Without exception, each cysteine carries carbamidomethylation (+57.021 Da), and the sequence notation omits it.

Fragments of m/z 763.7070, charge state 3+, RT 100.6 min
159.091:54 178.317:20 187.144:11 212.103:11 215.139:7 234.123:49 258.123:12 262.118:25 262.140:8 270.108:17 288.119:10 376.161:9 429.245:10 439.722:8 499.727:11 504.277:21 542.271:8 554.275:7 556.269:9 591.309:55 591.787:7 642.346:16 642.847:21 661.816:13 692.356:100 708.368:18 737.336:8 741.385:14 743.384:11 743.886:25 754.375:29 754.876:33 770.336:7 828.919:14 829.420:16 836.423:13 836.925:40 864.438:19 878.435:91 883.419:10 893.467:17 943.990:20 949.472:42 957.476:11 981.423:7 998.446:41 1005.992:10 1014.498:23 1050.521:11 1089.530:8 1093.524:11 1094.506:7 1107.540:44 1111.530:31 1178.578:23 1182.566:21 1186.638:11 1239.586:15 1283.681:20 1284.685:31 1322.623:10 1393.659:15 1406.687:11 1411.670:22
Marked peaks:
* 262.140 = y2
* 504.277 = y5
* 591.309 = y6
* 692.356 = y7
* 878.435 = y8
* 439.722 = y8++
* 949.472 = y9
* 1050.521 = y10
* 1107.540 = y11
* 554.275 = y11++
* 1178.578 = y12
* 1406.687 = y14
* 828.919 = y16++
* 864.438 = y17++
* 957.476 = y18++
* 262.118 = b2
* 376.161 = b3
* 770.336 = b6
* 883.419 = b7
* 998.446 = b8
* 499.727 = b8++
* 1111.530 = b9
* 556.269 = b9++
* 1182.566 = b10
* 591.787 = b10++
* 1239.586 = b11
* 1411.670 = b13
* 429.245 = y4-H2O
* 1089.530 = y11-H2O
* 981.423 = b8-NH3
* 1093.524 = b9-H2O
* 1094.506 = b9-NH3
* 1322.623 = b12-H2O
* 661.816 = b12-H2O++
* 1393.659 = b13-H2O
* 234.123 = a2
* 258.123 = int WA
* 159.091 = Imm-W
* 829.420 = y16++ 13C
Proposed peptide: NFNWAHLDIAGTAWTSGGKDK 0.99
Elemental formula: C103H149N29O31 | Monoisotopic mass: 2288.0974 Da | Share of listed intensity explained: 67% | Backbone bonds with an ion: 16 of 20 | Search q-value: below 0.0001

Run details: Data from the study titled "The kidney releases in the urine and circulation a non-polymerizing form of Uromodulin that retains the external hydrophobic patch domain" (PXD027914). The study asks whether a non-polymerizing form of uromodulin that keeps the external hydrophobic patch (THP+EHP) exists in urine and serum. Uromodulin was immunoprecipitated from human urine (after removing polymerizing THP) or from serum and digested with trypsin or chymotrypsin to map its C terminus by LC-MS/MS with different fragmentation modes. Experimental condition: organism: Homo sapiens; method: Orbitrap Fusion Lumos, trypsin digest, EThcD. Protease for the digest: trypsin. Ion dissociation was performed by HCD.